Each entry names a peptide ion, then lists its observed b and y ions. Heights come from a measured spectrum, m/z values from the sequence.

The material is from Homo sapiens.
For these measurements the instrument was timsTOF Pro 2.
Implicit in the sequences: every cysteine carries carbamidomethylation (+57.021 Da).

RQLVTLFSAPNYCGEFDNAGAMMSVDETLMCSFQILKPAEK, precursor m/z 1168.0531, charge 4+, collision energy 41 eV
[695.878:100] [b_12++]
[868.925:74] [b_15++]
[497.319:64] [b_4+]
[945.552:64] [b_8+]
[1092.513:53] [b_19++]
[1243.594:50] [y_22++]
[1215.083:49] [y_21++]
[1393.647:37] [y_25++]
[1016.589:31] [b_9+]
[858.520:26] [b_7+]
[711.451:5] [b_6+]

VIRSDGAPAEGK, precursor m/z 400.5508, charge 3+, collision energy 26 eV
[501.267:100] [y_5+]
[550.788:96] [y_11++]
[333.177:82] [y_3+]
[628.341:57] [b_6+]
[369.261:54] [b_3+]

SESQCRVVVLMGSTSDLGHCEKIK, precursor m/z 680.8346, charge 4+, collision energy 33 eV
[716.348:100] [y_13++]
[838.411:68] [y_15++]
[473.724:62] [b_8++]
[781.869:61] [y_14++]
[523.258:41] [b_9++]
[887.945:36] [y_16++]
[579.800:33] [b_10++]
[946.441:32] [b_8+]
[593.798:31] [y_10++]
[644.322:31] [y_11++]
[374.656:30] [b_6++]
[1045.510:28] [b_9+]
[717.347:27] [b_13++]
[937.479:26] [y_17++]
[424.190:25] [b_7++]
[645.321:25] [b_11++]
[217.082:24] [b_2+]
[492.768:22] [y_8++]
[673.831:21] [b_12++]
[871.445:20] [y_7+]
[1433.688:20] [b_13+]
[388.292:20] [y_3+]
[432.173:19] [b_4+]
[687.838:18] [y_12++]
[592.203:18] [b_5+]
[260.197:17] [y_2+]
[847.373:17] [b_7+]
[814.424:16] [y_6+]
[1431.690:16] [y_13+]
[1158.594:14] [b_10+]
[677.365:13] [y_5+]
[1186.589:13] [y_10+]
[984.530:11] [y_8+]
[1289.634:10] [b_11+]
[517.334:10] [y_4+]
[1287.609:10] [b_23++]
[748.304:9] [b_6+]
[1099.556:9] [y_9+]